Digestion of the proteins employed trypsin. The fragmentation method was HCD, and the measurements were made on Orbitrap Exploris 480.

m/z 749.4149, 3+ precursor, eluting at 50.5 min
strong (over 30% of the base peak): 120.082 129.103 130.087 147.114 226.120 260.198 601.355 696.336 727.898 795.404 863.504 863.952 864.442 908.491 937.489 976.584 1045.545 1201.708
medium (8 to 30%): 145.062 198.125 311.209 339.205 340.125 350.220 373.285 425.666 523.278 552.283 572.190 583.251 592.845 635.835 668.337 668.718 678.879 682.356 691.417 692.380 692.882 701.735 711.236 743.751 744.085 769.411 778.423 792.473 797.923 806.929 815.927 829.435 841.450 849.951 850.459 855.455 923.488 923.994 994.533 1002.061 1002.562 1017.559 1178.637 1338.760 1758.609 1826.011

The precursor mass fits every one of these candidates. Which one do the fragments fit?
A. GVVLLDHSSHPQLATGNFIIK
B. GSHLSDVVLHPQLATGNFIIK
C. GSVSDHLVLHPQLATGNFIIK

Best fit: C
Looking at matched b and y ions, we get 20 for A, 23 for B and 25 for C.

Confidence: high, 99%
Peak assignments: 120.082 (imm(F)) | 129.103 (y1-H2O) | 130.087 (y1-NH3) | 145.062 (b2) | 147.114 (y1) | 226.120 (b3-H2O) | 260.198 (y2) | 339.205 (PQL internal) | 340.125 (SDH internal) | 350.220 (HLV internal) | 373.285 (y3) | 523.278 (b10(2+)) | 583.251 (b6) | 592.845 (y11-NH3(2+)) | 601.355 (y11(2+)) | 635.835 (b12(2+)) | 668.337 (a7) | 691.417 (y6) | 692.380 (b13(2+)) | 692.882 (b13(2+) M+1) | 696.336 (b7) | 727.898 (b14(2+)) | 743.751 (precursor-NH3(3+)) | 744.085 (precursor-NH3(3+) M+1) | 769.411 (b15-H2O(2+)) | 778.423 (b15(2+)) | 792.473 (y7) | 795.404 (b8) | 797.923 (b16-H2O(2+)) | 806.929 (b16(2+)) | 863.504 (y8) | 863.952 (b17(2+)) | 908.491 (b9) | 937.489 (b18(2+)) | 976.584 (y9) | 1002.061 (y18(2+)) | 1002.562 (y18(2+) M+1) | 1017.559 (a10) | 1045.545 (b10) | 1201.708 (y11) | 1338.760 (y12)